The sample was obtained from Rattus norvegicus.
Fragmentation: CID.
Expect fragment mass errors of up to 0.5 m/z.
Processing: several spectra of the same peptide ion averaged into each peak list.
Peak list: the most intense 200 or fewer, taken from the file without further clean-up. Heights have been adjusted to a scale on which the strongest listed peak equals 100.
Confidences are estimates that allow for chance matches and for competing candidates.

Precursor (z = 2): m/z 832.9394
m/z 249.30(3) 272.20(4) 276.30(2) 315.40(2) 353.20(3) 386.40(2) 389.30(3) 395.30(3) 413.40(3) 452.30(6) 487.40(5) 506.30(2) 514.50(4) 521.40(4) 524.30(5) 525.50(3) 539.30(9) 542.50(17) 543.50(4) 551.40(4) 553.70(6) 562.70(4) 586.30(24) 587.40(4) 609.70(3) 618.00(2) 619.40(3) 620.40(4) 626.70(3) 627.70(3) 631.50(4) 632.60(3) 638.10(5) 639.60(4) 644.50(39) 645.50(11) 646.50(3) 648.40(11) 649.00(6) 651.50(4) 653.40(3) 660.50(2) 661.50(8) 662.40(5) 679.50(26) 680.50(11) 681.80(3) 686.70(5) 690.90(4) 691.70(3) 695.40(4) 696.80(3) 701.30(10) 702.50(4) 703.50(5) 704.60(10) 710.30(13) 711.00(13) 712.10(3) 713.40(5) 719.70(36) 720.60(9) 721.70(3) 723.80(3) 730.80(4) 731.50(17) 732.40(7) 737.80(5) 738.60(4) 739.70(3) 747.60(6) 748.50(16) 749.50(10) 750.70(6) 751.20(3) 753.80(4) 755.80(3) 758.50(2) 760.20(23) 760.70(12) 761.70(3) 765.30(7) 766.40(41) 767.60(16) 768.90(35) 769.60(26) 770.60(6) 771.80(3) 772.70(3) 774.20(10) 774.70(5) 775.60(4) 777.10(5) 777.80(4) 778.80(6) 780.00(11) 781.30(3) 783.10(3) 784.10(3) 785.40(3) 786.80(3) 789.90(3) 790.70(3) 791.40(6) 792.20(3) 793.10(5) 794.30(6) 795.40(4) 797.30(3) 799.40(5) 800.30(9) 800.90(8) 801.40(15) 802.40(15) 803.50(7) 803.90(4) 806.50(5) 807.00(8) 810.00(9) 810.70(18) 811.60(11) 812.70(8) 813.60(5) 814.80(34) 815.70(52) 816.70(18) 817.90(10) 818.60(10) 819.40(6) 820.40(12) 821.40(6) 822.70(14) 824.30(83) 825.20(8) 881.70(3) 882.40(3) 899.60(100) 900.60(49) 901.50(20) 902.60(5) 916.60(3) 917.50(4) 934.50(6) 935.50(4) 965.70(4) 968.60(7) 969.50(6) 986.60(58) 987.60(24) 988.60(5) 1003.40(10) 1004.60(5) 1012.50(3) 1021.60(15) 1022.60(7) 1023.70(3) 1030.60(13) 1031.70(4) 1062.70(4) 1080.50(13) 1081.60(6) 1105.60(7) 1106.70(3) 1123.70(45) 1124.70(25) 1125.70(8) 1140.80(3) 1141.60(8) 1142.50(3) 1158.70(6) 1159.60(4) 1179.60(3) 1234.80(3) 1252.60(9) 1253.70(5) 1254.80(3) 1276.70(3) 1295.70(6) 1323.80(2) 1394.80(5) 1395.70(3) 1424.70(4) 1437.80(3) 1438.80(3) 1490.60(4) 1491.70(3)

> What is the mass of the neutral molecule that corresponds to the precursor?
Taking the proton mass 1.00728 off the m/z and then multiplying by 2 gives 1663.864 Da.

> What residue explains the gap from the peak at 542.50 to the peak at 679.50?
The interval measures 137.00 and matches histidine (H), residue mass 137.06.

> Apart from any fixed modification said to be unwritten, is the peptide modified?
The answer is no.

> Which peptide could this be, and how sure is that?
KVGGAEHSPASPSALTR
Confidence in the match: 99%
Could also be: none

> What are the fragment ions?
276.30: y2, 389.30: y3, 395.30: b5-H2O, 413.40: b5, 542.50: b6, 543.50: b6 13C, 644.50: y6, 645.50: y6 13C, 651.50: a7, 661.50: b7-H2O, 679.50: b7, 680.50: b7 13C, 719.70: y15 2+, 731.50: y7, 732.40: y7 13C, 748.50: b8-H2O, 766.40: b8, 767.60: b8 13C, 768.90: y16 2+, 802.40: y8, 803.50: y8 13C, 824.30: prec-H2O 2+, 899.60: y9, 900.60: y9 13C, 916.60: b10-H2O, 917.50: b10-NH3, 934.50: b10, 935.50: b10 13C, 968.60: y10-H2O, 986.60: y10, 987.60: y10 13C, 1021.60: b11, 1022.60: b11 13C, 1123.70: y11, 1124.70: y11 13C, 1252.60: y12, 1253.70: y12 13C, 1276.70: b14, 1323.80: y13, 1437.80: y15, 1438.80: y15 13C

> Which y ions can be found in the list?
y2, y3, y6, y7, y8, y9, y10, y11, y12, y13, y15 and y16.